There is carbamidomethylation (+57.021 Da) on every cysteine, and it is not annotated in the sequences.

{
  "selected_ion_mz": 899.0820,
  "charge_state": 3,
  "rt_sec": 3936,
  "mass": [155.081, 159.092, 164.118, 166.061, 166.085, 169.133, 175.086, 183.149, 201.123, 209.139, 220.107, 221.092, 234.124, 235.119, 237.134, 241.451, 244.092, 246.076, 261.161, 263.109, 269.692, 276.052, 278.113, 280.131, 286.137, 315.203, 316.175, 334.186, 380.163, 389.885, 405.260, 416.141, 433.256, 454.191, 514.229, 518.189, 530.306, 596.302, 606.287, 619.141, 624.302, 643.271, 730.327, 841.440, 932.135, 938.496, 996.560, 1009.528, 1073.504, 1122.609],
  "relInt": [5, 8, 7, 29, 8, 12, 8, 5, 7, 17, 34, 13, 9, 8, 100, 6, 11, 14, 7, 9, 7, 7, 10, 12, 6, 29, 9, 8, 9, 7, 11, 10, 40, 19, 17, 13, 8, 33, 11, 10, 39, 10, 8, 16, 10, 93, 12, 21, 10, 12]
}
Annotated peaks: y1 (166.085), y2 (280.131), b2 (237.134), b3 (334.186), b4 (433.256), b5 (530.306), b3-H2O (316.175), a2 (209.139), a4 (405.260), internal GDEN (416.141), internal PPFGD (514.229), internal PPFGDE (643.271)
Matches:
#1 VHPVPPFGDENSTKEEVENFYNF, good, 90%
Modified residues: none
Elemental formula: C123H171N29O40
Matched intensity: 30%
Order not fixed by the main ion series: V1-H2, P6-Y21

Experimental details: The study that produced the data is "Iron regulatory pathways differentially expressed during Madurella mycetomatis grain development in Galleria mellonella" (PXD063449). Source organism: Madurella mycetomatis. Conditions of this sample: strain: MM55; material: mycelia; treatment: iron limitation; time: 7 days; medium: iron-deplete yeast nitrogen base with glucose and glutamine, pH 6.5; extract: SDS lysate, FASP tryptic digest. Digestion protease: trypsin. Mass spectrometer: Q Exactive. Fragmentation method: HCD.